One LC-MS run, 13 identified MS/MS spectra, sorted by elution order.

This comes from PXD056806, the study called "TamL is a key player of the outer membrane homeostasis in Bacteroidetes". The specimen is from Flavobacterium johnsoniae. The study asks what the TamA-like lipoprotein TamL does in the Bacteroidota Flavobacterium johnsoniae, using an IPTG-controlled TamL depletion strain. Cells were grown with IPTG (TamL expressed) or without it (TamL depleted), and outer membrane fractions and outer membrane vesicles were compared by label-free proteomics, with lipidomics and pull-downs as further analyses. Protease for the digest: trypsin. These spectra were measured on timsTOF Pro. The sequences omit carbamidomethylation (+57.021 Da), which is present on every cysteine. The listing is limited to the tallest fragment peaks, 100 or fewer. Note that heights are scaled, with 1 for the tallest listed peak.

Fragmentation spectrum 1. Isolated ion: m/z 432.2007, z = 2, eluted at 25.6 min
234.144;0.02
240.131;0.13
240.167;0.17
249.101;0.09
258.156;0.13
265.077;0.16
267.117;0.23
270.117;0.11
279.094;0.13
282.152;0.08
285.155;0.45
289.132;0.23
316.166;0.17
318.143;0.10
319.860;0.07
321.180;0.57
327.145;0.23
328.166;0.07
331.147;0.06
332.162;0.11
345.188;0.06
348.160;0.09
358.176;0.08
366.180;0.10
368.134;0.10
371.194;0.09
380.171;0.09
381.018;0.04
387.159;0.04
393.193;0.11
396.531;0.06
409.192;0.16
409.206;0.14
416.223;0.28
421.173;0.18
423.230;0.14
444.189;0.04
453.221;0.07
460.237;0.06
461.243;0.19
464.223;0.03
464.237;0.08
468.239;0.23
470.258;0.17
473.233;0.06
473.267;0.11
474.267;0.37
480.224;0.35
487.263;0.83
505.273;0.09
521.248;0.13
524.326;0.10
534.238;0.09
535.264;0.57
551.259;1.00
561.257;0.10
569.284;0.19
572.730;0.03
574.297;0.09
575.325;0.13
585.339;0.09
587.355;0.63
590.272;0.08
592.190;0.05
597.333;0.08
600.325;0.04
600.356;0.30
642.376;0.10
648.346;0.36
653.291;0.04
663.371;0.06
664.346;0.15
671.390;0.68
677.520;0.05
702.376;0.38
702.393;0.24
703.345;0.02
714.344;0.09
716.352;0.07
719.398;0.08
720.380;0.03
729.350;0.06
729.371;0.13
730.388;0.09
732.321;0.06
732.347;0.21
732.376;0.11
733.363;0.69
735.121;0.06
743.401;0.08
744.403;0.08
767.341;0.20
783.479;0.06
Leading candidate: MYTFSSK
Est. probability: 0.90
Other candidates: -
Ion assignments: y2 234.14; a2 267.12; y5^2+ 285.16; y3 321.18; y4 468.24; y5 569.28; y6-18 714.34; y6 732.35

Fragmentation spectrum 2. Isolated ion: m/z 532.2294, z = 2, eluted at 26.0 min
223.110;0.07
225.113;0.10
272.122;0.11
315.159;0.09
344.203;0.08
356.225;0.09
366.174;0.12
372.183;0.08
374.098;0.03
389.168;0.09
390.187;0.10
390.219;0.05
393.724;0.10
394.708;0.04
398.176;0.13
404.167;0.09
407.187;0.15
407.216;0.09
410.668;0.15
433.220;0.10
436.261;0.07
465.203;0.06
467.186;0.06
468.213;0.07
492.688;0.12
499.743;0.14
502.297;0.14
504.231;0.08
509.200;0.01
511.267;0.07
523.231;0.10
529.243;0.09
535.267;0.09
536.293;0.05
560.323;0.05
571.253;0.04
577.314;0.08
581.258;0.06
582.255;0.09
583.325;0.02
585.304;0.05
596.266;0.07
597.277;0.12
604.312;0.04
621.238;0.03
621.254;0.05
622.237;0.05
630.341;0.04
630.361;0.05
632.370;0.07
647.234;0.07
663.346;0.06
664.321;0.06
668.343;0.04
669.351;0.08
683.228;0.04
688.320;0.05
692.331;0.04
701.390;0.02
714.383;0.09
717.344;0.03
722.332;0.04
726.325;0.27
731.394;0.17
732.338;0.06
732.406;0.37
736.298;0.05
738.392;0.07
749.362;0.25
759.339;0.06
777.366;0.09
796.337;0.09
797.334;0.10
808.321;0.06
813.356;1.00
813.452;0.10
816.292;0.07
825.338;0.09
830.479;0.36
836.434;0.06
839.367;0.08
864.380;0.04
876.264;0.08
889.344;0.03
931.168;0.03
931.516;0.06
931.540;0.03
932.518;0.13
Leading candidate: SYSEM(+15.99)QFR
Est. probability: 0.95
Other candidates: -
Ion assignments: a2 223.11; y6-18^2+ 398.18; y6^2+ 407.19; y3-17 433.22; b4 467.19; prec-18^2+ 523.23; y4 597.28; y5 726.33; y6-64 749.36; y6-17 796.34; y6 813.36; b7 889.34

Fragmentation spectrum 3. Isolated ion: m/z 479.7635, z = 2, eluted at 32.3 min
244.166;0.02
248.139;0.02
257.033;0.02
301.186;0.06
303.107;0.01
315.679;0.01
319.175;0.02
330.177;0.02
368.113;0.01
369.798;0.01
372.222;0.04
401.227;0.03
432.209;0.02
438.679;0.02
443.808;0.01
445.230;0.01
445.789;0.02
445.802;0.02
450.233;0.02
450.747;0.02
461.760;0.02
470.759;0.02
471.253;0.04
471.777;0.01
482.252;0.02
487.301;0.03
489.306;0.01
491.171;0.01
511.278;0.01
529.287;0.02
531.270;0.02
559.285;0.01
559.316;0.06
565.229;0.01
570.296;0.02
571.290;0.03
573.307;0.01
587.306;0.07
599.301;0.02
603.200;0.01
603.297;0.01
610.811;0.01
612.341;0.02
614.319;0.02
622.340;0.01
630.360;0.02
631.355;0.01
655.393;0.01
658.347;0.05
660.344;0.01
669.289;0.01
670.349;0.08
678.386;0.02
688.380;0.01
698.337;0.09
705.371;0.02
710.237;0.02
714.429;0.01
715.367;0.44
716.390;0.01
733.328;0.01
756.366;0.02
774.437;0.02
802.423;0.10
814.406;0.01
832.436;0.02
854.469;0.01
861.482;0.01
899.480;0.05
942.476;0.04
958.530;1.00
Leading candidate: RPFWAGPK
Est. probability: 0.90
Other candidates: -
Ion assignments: y2 244.17; y3 301.19; y4 372.22; b3 401.23; prec-18^2+ 470.76; prec-17^2+ 471.25; a4 559.32; b4 587.31; b5 658.35; b6-17 698.34; y6 705.37; b6 715.37; y7 802.42; prec 958.53

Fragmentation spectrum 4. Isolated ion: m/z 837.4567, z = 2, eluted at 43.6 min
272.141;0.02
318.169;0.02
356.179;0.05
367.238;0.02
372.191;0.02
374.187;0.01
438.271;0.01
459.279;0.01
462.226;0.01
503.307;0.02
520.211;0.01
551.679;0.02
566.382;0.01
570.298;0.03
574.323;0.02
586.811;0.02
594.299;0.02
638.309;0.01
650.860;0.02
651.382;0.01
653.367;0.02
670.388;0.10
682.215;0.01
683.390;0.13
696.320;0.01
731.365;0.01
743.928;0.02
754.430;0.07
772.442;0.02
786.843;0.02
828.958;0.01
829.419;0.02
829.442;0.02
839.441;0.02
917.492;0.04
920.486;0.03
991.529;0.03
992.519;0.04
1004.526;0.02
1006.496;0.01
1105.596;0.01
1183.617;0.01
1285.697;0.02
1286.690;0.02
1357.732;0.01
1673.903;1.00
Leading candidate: MGKGPVIAYSPAIQNK
Est. probability: 0.99
Other candidates: -
Ion assignments: b4-18 356.18; y3-17 372.19; b4 374.19; b12^2+ 586.81; y12^2+ 650.86; y6-17 653.37; y6 670.39; b7 683.39; b8 754.43; b9 917.49; y8 920.49; y9 991.53; b10 1004.53; b13 1285.70; b13 iso1 1286.69; y13 1357.73; prec 1673.90

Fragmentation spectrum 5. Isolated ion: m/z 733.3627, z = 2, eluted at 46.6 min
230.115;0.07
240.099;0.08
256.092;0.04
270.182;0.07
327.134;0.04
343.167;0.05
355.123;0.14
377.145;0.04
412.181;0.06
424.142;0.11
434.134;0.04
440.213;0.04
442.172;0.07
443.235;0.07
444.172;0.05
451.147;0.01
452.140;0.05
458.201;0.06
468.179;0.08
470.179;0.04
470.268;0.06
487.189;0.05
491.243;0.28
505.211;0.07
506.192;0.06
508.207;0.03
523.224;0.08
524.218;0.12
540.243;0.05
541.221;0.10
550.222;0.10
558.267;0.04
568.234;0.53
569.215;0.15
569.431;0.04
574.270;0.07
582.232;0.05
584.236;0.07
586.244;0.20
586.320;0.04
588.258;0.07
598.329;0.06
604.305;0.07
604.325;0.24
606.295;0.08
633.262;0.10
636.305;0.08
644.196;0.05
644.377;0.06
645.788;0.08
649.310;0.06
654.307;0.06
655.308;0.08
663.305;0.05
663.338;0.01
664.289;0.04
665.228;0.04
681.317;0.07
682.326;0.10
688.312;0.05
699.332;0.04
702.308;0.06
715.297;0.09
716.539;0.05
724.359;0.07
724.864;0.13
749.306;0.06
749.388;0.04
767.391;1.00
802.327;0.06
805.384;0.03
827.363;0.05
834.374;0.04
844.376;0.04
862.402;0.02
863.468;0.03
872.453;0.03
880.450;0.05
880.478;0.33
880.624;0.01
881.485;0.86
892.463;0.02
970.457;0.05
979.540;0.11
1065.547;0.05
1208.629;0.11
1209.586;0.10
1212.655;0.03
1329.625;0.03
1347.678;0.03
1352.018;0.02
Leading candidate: EQDNVLYIDGTAK
Est. probability: 0.99
Other candidates: -
Ion assignments: a2 230.12; b2-18 240.10; b3-18 355.12; y5 491.24; b5-18 568.23; b5-17 569.22; b5 586.24; y6-18 586.32; y6 604.33; b6-18 681.32; b6 699.33; prec-18^2+ 724.36; y7-18 749.39; y7 767.39; b7-18 844.38; b7 862.40; y8-17 863.47; y8 880.48; y9 979.54; y11 1208.63

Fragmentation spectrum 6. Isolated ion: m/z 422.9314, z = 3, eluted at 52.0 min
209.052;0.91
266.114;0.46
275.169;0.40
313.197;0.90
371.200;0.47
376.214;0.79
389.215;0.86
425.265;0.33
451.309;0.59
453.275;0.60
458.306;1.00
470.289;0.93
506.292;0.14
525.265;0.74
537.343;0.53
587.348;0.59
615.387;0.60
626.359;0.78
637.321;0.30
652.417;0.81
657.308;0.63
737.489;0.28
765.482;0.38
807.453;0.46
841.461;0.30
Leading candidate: LAKLPELIQNK
Est. probability: 0.90
Other candidates: -
Ion assignments: y3 389.22; y5 615.39; a7 737.49; b7 765.48

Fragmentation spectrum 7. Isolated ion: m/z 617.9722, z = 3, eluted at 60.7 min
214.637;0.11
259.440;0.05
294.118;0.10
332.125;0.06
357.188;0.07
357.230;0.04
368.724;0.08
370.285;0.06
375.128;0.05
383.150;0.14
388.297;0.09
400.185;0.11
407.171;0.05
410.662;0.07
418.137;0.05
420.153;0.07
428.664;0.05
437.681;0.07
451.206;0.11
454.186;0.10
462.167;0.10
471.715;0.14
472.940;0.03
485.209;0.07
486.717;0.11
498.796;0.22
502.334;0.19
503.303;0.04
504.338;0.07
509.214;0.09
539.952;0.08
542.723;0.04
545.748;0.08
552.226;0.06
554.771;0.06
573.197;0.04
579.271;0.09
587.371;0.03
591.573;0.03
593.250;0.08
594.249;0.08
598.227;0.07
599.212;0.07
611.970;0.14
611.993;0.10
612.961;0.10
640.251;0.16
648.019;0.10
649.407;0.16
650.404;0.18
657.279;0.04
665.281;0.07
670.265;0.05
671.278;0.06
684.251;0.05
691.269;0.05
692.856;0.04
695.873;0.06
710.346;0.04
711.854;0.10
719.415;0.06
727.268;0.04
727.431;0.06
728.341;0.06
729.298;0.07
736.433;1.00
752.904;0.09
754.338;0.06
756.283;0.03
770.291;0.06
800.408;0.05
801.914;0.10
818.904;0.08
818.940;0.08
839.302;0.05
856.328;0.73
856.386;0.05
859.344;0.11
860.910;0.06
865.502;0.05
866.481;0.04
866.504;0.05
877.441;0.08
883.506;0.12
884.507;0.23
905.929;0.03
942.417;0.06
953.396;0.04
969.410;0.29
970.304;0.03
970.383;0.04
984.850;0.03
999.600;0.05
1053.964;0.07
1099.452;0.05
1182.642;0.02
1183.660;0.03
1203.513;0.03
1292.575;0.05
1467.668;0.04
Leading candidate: TDMNHAGEIFSFNLKK
Est. probability: 0.99
Other candidates: -
Ion assignments: y6^2+ 368.72; y3-18 370.29; int. MNH 383.15; y3 388.30; b8-17^2+ 420.15; b8^2+ 428.66; int. MNHA 454.19; b4 462.17; b9^2+ 485.21; y8^2+ 498.80; y4 502.33; b11-18^2+ 593.25; prec-18^3+ 611.97; y5 649.41; b6 670.27; y12^2+ 695.87; y6-17 719.42; b7 727.27; y6 736.43; y13^2+ 752.90; b8-17 839.30; b8 856.33; y7-18 865.50; y7-17 866.48; y7-18 iso1 866.50; y7 883.51; b9 969.41; b10-17 1099.45; y10 1182.64; b11 1203.51

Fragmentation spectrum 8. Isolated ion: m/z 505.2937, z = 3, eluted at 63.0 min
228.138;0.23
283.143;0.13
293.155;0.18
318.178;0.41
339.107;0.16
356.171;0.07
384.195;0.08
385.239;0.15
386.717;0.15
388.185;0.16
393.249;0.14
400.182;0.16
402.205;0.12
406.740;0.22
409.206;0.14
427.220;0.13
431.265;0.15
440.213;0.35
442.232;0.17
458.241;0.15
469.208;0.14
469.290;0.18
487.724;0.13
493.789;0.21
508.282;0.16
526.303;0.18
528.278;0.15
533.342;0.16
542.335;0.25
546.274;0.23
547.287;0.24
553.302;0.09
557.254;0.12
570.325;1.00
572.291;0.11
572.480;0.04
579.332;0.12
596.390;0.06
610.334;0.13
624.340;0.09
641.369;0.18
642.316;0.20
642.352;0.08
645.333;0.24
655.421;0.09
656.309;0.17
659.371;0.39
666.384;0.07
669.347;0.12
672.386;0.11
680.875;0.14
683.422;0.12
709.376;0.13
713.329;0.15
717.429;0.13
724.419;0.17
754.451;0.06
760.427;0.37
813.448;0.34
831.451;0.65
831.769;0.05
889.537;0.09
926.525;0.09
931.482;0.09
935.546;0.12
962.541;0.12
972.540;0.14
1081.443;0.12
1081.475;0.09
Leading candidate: KVDNIIATIDLNGK
Est. probability: 0.90
Other candidates: -
Ion assignments: y3 318.18; int. DLNG 400.18; y4 431.27; b4-17 440.21; int. VDNI 442.23; y5-18 528.28; a5 542.34; b5-17 553.30; b5 570.33; y6-18 641.37; y6-17 642.35; a6 655.42; y6 659.37; b6-17 666.38; b6 683.42; b7 754.45; y7 760.43; y8-18 813.45; y8 831.45; y9-18 926.53

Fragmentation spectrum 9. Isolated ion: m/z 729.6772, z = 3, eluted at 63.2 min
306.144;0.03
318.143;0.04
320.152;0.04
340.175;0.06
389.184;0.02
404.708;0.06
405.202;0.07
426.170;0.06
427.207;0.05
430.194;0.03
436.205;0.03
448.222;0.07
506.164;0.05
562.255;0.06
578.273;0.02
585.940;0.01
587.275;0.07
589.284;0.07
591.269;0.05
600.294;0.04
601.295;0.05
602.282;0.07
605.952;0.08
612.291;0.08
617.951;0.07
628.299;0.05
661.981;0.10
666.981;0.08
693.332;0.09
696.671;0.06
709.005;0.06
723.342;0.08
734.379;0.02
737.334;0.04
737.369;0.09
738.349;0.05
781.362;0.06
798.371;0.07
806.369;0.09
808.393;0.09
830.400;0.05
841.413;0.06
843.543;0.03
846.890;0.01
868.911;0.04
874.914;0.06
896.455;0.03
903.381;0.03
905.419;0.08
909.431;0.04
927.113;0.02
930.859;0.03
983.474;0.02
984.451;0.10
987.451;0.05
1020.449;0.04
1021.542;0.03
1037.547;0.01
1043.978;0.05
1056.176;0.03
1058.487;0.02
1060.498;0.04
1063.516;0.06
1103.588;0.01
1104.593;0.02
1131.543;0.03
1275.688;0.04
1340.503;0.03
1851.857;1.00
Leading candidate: TSFPSGHTATAFSSAHFMFR
Est. probability: 0.90
Other candidates: -
Ion assignments: int. AFS 306.14; b3-18 318.14; int. FPSG 389.18; y3-17 436.21; y4 600.29; y18^3+ 666.98; y6 808.39; y16-18^2+ 868.91; b10 987.45; b11 1058.49; y17 1851.86

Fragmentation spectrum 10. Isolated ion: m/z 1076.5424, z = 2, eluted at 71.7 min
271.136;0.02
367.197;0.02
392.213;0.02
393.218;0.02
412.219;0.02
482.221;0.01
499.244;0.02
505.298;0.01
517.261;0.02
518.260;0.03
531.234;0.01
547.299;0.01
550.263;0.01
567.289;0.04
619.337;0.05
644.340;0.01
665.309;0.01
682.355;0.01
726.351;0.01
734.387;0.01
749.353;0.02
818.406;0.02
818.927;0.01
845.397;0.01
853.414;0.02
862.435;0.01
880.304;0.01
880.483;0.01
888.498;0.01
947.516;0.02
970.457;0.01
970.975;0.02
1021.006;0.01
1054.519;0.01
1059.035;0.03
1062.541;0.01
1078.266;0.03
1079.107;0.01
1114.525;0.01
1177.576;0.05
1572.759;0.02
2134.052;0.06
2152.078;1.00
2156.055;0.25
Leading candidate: LTTNSPFTIDDSQLNITGSK
Est. probability: 0.90
Other candidates: -
Ion assignments: y4 392.21; b4-18 412.22; b5-18 499.24; y5 505.30; b5 517.26; y6 619.34; y15^2+ 818.41; b8-17 845.40; y16-17^2+ 853.41; b8 862.44; y9 947.52; y10 1062.54; y11 1177.58; prec 2152.08

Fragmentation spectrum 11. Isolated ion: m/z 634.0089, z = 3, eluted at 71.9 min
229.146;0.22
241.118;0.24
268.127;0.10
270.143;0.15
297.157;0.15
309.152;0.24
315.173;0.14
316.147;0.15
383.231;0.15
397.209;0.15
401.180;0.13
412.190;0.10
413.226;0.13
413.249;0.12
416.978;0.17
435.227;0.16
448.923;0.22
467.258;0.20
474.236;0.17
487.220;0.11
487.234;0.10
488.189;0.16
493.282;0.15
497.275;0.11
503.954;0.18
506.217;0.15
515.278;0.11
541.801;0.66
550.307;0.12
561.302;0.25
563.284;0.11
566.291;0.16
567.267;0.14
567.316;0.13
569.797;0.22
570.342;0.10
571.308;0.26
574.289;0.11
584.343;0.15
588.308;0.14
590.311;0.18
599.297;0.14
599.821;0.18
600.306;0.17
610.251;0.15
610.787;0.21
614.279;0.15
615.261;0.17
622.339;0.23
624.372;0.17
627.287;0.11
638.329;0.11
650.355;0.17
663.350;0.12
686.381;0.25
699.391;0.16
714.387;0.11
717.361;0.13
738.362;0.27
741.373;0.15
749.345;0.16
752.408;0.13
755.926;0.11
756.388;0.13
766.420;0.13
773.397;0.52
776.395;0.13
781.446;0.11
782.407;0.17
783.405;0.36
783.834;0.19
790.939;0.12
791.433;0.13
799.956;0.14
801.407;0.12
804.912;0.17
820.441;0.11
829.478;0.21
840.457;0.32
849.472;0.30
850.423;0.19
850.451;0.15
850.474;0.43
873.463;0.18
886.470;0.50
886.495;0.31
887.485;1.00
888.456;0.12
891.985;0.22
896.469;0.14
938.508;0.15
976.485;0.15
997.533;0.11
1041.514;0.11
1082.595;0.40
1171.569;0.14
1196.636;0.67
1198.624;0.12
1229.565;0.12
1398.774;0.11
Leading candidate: TTTSISLNPVLFDNHLK
Est. probability: 0.90
Other candidates: -
Ion assignments: y7-17^2+ 435.23; y8^2+ 493.28; y9^2+ 541.80; y10-17^2+ 590.31; b7-18 686.38; y6 773.40; b8-17 801.41; y15-18^2+ 840.46; y15^2+ 849.47; y7 886.47; b10-17 997.53; y9 1082.60; y10 1196.64

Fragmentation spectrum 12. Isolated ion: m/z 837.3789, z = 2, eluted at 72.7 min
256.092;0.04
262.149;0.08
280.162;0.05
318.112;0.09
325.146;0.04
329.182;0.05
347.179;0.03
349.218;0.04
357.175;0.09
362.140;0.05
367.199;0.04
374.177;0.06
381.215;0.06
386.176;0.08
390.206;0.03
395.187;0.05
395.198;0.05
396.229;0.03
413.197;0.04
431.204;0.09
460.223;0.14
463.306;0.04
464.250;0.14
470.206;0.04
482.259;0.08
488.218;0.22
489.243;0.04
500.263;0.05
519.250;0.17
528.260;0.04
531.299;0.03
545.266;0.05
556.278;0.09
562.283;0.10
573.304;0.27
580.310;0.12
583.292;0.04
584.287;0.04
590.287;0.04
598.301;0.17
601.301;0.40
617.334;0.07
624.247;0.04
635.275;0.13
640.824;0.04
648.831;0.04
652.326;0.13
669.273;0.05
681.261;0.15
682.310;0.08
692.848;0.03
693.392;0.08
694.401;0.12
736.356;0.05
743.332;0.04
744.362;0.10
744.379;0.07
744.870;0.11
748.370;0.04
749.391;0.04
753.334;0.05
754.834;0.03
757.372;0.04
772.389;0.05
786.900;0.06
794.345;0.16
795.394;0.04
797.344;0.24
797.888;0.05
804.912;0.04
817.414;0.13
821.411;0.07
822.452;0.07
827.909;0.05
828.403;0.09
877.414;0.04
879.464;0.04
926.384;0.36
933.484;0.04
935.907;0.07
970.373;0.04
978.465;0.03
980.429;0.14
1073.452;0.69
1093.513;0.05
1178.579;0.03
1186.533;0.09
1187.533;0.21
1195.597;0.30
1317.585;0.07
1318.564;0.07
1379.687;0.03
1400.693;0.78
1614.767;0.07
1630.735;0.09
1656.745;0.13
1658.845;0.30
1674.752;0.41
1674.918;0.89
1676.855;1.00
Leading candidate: GLGEMIFEDYETNR
Est. probability: 0.99
Other candidates: -
Ion assignments: int. GEM 318.11; a4 329.18; b4 357.18; int. EMI 374.18; y3 390.21; a5 460.22; b5-18 470.21; b5 488.22; y4 519.25; a6 573.30; b6-18 583.29; b6 601.30; y5 682.31; y12-18^2+ 743.33; b7 748.37; y6 797.34; b8 877.41; y7 926.38; y8 1073.45; y9 1186.53; y10 1317.59
Likely co-fragmented peptide: GQSPPLLWIGCSDSR/2 at m/z 836.91, with y2 262.15; b6 580.31; y6 681.26; b7 693.39; y7 794.35; y8 980.43; y9 1093.51; y12 1400.69

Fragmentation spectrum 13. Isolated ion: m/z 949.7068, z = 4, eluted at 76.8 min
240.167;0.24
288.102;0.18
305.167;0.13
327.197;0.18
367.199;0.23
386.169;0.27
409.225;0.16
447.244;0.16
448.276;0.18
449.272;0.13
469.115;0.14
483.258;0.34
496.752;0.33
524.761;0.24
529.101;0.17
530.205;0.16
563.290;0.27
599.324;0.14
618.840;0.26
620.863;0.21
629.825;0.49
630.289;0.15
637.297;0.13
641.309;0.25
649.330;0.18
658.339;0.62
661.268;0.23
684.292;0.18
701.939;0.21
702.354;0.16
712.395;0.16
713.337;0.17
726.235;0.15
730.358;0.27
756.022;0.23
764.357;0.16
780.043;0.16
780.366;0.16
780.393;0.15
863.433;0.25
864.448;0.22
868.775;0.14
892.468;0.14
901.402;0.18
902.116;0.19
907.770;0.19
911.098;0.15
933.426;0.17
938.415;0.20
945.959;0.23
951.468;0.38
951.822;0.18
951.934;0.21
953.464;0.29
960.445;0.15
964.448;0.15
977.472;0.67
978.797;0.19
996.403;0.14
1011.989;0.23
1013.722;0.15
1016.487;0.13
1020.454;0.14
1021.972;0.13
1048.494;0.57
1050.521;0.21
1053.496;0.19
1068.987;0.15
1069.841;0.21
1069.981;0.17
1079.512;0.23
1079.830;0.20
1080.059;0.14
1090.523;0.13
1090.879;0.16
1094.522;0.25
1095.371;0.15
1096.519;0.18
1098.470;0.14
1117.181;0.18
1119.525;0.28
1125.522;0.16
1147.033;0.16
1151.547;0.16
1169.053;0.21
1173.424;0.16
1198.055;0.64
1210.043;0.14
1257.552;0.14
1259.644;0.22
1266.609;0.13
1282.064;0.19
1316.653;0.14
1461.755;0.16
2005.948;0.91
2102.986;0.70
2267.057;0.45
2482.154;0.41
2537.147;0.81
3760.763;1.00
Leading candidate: VLGDNPDLSVLIEGHTDDDPYAGSGPIANNWDLSTK
Est. probability: 0.90
Other candidates: -
Ion assignments: b4-18 367.20; y4 448.28; y9^2+ 524.76; y11^2+ 629.83; y12-18^2+ 649.33; y12^2+ 658.34; y14^2+ 730.36; b15^2+ 780.39; y7 863.43; b18^2+ 945.96; y18^2+ 953.46; y8-17 960.45; y8 977.47; y9 1048.49; b22^2+ 1169.05; b19 2005.95; b20 2102.99